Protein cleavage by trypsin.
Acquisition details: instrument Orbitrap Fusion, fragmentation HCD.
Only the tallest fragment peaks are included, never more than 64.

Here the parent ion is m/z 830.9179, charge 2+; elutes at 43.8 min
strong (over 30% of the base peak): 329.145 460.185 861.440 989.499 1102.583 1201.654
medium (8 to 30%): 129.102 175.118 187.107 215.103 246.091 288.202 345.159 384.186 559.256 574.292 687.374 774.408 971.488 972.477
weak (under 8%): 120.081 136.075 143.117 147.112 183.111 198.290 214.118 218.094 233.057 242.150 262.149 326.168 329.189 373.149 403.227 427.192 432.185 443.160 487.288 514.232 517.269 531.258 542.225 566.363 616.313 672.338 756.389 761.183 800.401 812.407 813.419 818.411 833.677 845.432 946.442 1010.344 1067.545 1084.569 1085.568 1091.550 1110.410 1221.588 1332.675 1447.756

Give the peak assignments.
- y1, 175.118
- y2, 288.202
- y3, 403.227
- y4, 517.269
- y5, 574.292
- y6, 687.374
- y7, 774.408
- y8, 861.440
- y9, 989.499
- y10, 1102.583
- y11, 1201.654
- y12, 1332.675
- b2, 215.103
- b3, 329.145
- b4, 460.185
- b5, 559.256
- b6, 672.338
- b7, 800.401
- y7-H2O, 756.389
- y9-H2O, 971.488
- y9-NH3, 972.477
- y10-H2O, 1084.569
- y10-NH3, 1085.568
- b4-NH3, 443.160
- b5-NH3, 542.225
- a2, 187.107
- a5, 531.258
- int VN, 214.118
- int NM-CO, 218.094
- int LQ, 242.150
- int NM, 246.091
- int VNM, 345.159

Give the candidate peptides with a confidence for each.
DVNMVLQSSLGNDLR
Conf.: 99%

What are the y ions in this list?
y1, y2, y3, y4, y5, y6, y7, y8, y9, y10, y11 and y12.

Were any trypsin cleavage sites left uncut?
No site was missed.

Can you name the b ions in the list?
b2, b3, b4, b5, b6 and b7.